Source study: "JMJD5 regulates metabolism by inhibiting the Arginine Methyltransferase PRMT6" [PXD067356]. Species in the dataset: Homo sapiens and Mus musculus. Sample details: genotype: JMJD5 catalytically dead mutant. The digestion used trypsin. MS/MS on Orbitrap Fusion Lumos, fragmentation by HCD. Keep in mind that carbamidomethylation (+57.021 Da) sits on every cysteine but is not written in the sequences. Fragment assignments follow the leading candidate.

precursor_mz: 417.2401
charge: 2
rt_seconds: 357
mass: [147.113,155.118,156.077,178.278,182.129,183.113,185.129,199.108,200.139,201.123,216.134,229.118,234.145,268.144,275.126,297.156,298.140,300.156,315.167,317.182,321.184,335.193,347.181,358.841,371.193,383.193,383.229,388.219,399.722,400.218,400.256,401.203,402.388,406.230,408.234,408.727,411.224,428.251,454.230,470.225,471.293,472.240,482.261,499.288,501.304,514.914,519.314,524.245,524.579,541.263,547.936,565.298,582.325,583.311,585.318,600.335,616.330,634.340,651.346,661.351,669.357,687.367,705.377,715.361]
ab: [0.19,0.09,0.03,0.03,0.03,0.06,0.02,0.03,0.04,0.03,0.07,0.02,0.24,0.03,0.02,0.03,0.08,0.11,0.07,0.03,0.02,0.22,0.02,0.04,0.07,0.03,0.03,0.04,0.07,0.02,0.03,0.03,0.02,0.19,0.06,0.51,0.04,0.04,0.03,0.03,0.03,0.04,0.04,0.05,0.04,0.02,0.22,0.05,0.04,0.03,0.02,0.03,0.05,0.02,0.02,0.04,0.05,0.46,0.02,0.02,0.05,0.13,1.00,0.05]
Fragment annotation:
- y1, 147.113
- y2, 234.145
- y3, 335.193
- y4, 406.230
- y5, 519.314
- y6, 634.340
- y7, 705.377
- b2, 200.139
- b3, 315.167
- b4, 428.251
- b5, 499.288
- b6, 600.335
- b7, 687.367
- y2-H2O, 216.134
- y3-H2O, 317.182
- y4-H2O, 388.219
- y5-H2O, 501.304
- y6-H2O, 616.330
- b2-H2O, 182.129
- b2-NH3, 183.113
- b3-H2O, 297.156
- b3-NH3, 298.140
- b4-NH3, 411.224
- b5-NH3, 482.261
- b6-H2O, 582.325
- b6-NH3, 583.311
- b7-H2O, 669.357
- a4, 400.256
- a5, 471.293
- prec-H2O^2, 408.234
- prec-NH3^2, 408.727
- int(IA), 185.129
- int(DI-CO), 201.123
- int(DI), 229.118
- int(ADI), 300.156
- int(ADIA), 371.193
- int(DIAT), 401.203
Top candidate: KADIATSK, probability 0.99
Modified residues: none
Bonds covered: 7 of 7
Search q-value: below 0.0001
Neutral mass: 832.466 Da
Order not shown by the fragments: none